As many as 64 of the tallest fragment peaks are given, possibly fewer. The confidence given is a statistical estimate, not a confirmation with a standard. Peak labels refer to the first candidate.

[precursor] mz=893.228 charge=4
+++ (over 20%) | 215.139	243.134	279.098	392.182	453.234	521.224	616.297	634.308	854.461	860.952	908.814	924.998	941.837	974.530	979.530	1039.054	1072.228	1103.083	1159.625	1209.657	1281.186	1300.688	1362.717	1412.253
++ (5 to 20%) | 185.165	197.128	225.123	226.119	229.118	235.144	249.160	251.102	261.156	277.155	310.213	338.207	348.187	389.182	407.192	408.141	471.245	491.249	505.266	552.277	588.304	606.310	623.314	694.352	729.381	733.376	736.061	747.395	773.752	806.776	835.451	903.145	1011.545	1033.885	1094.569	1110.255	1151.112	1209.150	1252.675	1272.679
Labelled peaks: 261.156 -> y2, 348.187 -> y3, 552.277 -> y5, 623.314 -> y6, 694.352 -> y7, 860.952 -> y17²⁺, 924.998 -> y18²⁺, 974.530 -> y19²⁺, 1039.054 -> y20²⁺, 1103.083 -> y21²⁺, 1159.625 -> y22²⁺, 1209.150 -> y23²⁺, 1252.675 -> y24²⁺, 835.451 -> y24³⁺, 1281.186 -> y25²⁺, 854.461 -> y25³⁺, 1362.717 -> y26²⁺, 908.814 -> y26³⁺, 1412.253 -> y27²⁺, 941.837 -> y27³⁺, 979.530 -> y28³⁺, 1033.885 -> y29³⁺, 1072.228 -> y30³⁺, 243.134 -> b2, 471.245 -> b4, 634.308 -> b5, 747.395 -> b6, 1094.569 -> y21-NH3²⁺, 1151.112 -> y22-NH3²⁺, 1272.679 -> y25-NH3²⁺, 225.123 -> b2-H2O, 338.207 -> b3-H2O, 453.234 -> b4-H2O, 616.297 -> b5-H2O, 729.381 -> b6-H2O, 215.139 -> a2, 606.310 -> a5, 229.118 -> internal ID, 249.160 -> internal YI-CO, 251.102 -> internal DY-CO, 277.155 -> internal YI, 279.098 -> internal DY, 392.182 -> internal IDY, 407.192 -> internal VYGS, 491.249 -> internal DYIV, 505.266 -> internal LIDY, 1209.657 -> y23²⁺ M+1
ID: ELIDYIVYGSVIQEVKTSNIAREAALAAGFSNK (very strong)
Modifications: none | Calculated mass: 3568.8777 Da | Bonds covered: 20 of 32 | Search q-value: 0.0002 | Source protein: acetyl-CoA C-acyltransferase (Mtpbeta, O77466) | Protein's organism: Drosophila melanogaster | Observed mass: 3568.883 Da

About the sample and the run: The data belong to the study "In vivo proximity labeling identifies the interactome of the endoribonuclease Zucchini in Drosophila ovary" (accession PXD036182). Organism(s): Drosophila melanogaster. Sample details: material: ovary; extract: streptavidin-enriched biotinylated peptides. Digestion enzyme: trypsin. Precursors were fragmented using HCD; instrument: Orbitrap Eclipse.